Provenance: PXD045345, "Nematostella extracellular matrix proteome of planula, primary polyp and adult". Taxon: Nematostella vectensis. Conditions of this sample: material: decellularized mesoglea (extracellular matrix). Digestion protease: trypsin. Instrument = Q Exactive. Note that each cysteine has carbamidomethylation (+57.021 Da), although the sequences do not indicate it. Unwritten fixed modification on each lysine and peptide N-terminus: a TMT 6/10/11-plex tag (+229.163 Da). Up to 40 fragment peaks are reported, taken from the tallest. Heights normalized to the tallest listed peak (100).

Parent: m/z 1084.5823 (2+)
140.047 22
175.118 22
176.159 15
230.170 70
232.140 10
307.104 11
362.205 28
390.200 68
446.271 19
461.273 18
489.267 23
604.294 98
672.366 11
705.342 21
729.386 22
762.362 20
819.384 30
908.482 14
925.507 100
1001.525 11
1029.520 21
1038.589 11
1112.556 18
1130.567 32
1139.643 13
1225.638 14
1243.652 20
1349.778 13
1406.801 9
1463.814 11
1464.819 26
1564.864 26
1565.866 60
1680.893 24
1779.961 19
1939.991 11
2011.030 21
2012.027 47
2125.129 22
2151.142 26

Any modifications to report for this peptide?
No, none to report.

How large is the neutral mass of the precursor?
2167.150 Da, from (m/z − 1.00728) × 2.

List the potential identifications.
CVDTGGPITIPVGPETLGR (0.99)

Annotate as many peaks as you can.
ion	m/z
y1	175.118
intact tag	230.170
y2	232.140
a1	362.205
b1	390.200
y4	446.271
a2	461.273
b2	489.267
b3	604.294
y6	672.366
b4	705.342
y7	729.386
b5	762.362
b6	819.384
y9-NH3	908.482
y9	925.507
a8	1001.525
b8	1029.520
y10	1038.589
b9-H2O	1112.556
b9	1130.567
y11	1139.643
b10-H2O	1225.638
b10	1243.652
y13	1349.778
y14	1406.801
y15	1463.814
y16	1564.864

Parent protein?
ATP synthase subunit beta (NEMVEDRAFT_v1g230667, A7SPP0), residues 13 to 31.

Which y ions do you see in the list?
y1, y2, y4, y6, y7, y9, y10, y11, y13, y14, y15 and y16.

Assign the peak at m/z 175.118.
m/z 175.118 is y1: the last residue (R), charge 1+.